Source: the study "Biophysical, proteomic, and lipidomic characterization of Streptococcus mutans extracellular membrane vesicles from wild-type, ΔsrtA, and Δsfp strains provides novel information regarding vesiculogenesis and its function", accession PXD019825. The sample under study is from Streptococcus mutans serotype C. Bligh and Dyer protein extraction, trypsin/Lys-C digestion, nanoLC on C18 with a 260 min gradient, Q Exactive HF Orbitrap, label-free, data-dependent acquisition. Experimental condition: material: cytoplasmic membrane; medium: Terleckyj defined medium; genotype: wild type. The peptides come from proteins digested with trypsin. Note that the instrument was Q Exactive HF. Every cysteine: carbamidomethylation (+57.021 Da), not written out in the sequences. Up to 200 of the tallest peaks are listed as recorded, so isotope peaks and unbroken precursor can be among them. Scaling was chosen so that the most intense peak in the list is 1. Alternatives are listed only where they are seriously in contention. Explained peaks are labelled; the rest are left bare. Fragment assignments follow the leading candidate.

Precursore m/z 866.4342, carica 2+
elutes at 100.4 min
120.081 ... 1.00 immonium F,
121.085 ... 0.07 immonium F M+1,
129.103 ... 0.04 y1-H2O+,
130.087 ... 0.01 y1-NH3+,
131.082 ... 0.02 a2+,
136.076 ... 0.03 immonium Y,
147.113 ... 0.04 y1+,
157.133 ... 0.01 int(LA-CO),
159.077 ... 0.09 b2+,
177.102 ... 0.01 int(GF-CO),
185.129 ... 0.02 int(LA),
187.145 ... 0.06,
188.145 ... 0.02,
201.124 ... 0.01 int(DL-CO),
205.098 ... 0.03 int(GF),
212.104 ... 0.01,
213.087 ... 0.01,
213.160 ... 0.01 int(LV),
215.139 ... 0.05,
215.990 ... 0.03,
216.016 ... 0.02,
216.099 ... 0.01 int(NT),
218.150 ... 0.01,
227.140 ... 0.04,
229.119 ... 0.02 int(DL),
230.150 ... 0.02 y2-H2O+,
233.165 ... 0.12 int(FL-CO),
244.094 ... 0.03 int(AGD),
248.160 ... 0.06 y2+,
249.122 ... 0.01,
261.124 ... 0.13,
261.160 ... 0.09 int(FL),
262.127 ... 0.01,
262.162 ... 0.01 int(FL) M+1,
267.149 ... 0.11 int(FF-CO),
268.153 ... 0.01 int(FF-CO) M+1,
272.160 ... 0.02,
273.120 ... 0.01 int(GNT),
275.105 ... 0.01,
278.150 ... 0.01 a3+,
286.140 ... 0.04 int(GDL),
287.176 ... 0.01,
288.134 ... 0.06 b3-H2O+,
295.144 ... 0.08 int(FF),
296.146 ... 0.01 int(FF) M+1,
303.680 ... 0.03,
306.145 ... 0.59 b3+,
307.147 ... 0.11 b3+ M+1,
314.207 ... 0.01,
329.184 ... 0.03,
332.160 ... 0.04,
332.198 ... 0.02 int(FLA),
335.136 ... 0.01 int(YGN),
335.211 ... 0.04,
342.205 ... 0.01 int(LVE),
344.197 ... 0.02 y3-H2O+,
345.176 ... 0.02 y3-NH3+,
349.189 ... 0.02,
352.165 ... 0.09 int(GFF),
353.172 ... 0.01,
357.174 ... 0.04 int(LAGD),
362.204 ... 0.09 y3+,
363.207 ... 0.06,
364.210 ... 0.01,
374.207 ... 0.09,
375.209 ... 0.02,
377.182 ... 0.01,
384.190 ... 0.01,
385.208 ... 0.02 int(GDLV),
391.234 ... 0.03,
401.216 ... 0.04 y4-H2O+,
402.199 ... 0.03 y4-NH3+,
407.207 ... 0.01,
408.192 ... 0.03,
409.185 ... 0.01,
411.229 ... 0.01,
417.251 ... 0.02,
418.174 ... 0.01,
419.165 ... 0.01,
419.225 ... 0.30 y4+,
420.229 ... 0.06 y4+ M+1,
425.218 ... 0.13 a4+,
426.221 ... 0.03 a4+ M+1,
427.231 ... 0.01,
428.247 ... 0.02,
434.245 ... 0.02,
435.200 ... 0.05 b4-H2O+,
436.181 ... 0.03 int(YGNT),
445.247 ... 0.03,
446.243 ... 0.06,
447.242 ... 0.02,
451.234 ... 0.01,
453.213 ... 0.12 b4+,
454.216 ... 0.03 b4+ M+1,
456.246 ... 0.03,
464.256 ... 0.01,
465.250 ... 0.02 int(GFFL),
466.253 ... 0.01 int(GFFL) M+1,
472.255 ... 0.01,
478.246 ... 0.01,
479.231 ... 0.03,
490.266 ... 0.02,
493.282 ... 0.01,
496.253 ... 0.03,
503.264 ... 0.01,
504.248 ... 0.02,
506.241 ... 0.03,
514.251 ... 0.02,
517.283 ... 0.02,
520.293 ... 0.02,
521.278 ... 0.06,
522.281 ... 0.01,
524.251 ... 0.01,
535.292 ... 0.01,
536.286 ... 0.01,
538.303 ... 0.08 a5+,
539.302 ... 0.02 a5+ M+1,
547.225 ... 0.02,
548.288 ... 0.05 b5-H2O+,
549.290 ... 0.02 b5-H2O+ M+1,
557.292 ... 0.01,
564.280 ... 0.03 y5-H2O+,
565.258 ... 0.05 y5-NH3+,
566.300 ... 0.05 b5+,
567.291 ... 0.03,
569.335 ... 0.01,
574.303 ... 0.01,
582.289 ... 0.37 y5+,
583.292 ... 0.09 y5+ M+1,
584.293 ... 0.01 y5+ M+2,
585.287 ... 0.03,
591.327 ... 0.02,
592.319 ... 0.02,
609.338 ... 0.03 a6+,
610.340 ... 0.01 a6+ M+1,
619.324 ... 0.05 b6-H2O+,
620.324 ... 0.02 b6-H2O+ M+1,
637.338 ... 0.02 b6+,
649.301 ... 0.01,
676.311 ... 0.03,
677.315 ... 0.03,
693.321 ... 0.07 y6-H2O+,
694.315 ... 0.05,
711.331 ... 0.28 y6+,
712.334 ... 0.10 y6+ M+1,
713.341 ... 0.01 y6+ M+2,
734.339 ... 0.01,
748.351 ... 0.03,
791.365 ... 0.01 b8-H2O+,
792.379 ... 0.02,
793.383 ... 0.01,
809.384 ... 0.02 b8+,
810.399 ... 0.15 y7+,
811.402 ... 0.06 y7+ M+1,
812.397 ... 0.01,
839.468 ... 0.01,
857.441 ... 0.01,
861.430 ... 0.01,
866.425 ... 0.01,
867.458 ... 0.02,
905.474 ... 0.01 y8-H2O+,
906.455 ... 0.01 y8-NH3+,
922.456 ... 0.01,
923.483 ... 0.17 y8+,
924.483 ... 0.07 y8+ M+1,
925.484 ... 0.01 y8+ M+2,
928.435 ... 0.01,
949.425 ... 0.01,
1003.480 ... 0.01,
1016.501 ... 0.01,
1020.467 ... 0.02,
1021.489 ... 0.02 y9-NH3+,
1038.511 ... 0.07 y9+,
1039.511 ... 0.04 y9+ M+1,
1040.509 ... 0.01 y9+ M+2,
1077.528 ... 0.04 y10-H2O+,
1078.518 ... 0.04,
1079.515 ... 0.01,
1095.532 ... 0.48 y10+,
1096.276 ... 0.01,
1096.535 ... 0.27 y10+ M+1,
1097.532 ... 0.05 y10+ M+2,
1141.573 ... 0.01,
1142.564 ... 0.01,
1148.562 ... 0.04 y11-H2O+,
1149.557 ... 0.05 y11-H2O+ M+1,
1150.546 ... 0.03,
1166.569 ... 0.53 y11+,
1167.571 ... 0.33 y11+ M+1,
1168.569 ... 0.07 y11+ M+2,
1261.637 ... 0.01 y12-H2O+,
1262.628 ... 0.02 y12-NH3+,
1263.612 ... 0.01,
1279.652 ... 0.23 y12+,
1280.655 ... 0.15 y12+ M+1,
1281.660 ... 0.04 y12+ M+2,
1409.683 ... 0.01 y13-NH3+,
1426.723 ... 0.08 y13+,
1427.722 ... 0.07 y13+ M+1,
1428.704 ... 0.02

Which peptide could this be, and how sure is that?
TGFFLAGDLVEYGNTK (99%)

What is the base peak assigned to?
The peak at m/z 120.081 comes from immonium F, that is, the immonium ion of phenylalanine.

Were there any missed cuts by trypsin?
No missed cleavages.